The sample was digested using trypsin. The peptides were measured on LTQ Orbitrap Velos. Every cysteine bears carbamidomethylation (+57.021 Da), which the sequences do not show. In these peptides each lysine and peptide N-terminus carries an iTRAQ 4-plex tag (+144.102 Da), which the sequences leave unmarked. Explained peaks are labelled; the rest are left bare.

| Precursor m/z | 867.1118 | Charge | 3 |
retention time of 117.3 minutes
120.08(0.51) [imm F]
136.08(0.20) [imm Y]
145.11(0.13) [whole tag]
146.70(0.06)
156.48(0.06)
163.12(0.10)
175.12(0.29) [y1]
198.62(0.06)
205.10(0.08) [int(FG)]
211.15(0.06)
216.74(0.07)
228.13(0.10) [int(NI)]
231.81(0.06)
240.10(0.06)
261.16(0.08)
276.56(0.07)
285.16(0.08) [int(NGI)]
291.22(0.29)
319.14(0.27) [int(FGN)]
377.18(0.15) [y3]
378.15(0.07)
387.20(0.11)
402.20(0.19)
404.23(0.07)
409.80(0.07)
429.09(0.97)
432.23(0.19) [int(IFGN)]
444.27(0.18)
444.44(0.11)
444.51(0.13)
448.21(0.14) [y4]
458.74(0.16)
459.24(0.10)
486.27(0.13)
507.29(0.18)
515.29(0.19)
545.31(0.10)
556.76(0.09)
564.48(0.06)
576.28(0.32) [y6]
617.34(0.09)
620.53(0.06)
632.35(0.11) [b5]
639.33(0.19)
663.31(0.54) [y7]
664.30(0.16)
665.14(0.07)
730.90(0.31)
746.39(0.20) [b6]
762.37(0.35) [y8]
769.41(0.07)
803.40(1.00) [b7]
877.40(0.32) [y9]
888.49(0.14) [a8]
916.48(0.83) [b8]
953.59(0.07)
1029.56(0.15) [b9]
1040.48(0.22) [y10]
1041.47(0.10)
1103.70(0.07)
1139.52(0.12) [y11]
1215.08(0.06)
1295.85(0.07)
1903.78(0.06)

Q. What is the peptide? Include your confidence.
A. VASTENGIIFGNIVYDVSGAASDR
Confidence in the match: near certain